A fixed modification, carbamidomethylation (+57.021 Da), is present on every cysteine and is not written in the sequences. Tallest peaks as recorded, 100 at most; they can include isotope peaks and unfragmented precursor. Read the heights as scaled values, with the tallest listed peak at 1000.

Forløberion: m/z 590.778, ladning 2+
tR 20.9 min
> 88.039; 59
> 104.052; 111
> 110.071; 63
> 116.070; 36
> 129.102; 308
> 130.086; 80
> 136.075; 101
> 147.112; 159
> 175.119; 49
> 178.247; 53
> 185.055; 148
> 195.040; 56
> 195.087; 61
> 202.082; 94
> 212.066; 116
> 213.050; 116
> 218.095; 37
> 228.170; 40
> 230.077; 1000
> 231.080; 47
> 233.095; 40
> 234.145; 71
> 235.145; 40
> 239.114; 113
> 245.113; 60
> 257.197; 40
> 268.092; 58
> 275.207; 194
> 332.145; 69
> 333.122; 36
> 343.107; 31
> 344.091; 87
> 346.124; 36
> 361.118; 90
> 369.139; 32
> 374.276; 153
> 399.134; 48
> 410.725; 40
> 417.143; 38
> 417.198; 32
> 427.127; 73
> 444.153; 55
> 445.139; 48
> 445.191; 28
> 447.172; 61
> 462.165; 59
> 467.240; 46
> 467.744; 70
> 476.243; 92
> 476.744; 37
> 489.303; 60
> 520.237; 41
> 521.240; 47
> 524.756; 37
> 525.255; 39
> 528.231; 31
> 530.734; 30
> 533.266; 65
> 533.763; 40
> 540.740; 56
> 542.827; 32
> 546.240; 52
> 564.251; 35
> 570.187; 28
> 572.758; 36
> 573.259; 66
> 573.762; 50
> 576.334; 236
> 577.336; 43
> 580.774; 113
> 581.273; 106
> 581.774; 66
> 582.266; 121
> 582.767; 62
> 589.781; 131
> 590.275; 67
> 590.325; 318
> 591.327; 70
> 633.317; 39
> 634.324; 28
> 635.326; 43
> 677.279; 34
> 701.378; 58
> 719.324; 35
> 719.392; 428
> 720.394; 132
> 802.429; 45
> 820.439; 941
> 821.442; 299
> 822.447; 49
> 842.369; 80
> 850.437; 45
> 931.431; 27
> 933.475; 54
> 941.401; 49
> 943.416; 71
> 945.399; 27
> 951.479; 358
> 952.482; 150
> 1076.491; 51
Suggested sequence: DNMTE[Methyl]SDVKK, very likely, 90%
Modifications: methylation on E5
Formula: C47H81N13O20S
Monoisotopic mass: 1179.5442 Da
Share of listed intensity explained: 68%
Bonds covered: 9 of 9
Stretches of unproven order: none
Peak assignments: a1 at 88.039; Imm-M at 104.052; y1-H2O at 129.102; y1-NH3 at 130.086; y1 at 147.112; a2 at 202.082; b2-H2O at 212.066; b2-NH3 at 213.050; VK internal at 228.170; b2 at 230.077; b2 iso1 at 231.080; MT internal at 233.095; TE[Methyl] internal at 245.113; y2-H2O at 257.197; y2 at 275.207; TE[Methyl]S internal at 332.145; a3 at 333.122; b3-H2O at 343.107; b3-NH3 at 344.091; E[Methyl]SD internal at 346.124; b3 at 361.118; y3 at 374.276; y7(2+) at 410.725; b4-H2O at 444.153; b4-NH3 at 445.139; E[Methyl]SDV internal at 445.191; TE[Methyl]SD internal at 447.172; b4 at 462.165; y8-H2O(2+) at 467.240; y8(2+) at 476.243; y8(2+) iso1 at 476.744; y4 at 489.303; y9-NH3(2+) at 524.756; y9-NH3(2+) iso1 at 525.255; y9(2+) at 533.266; y9(2+) iso1 at 533.763; y5 at 576.334; y5 iso1 at 577.336; precursor-NH3(2+) at 582.266; precursor-NH3(2+) iso1 at 582.767; y6-H2O at 701.378; y6 at 719.392; y6 iso1 at 720.394; y7-H2O at 802.429; y7 at 820.439; y7 iso1 at 821.442; y7 iso2 at 822.447; y8-H2O at 933.475; y8 at 951.479; y8 iso1 at 952.482

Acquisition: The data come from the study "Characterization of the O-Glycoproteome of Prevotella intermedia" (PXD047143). The sample was taken from Prevotella intermedia ATCC 25611 = DSM 20706. Sample details: strain: ATCC 25611. The protease used was trypsin. Spectra from Orbitrap Fusion Lumos.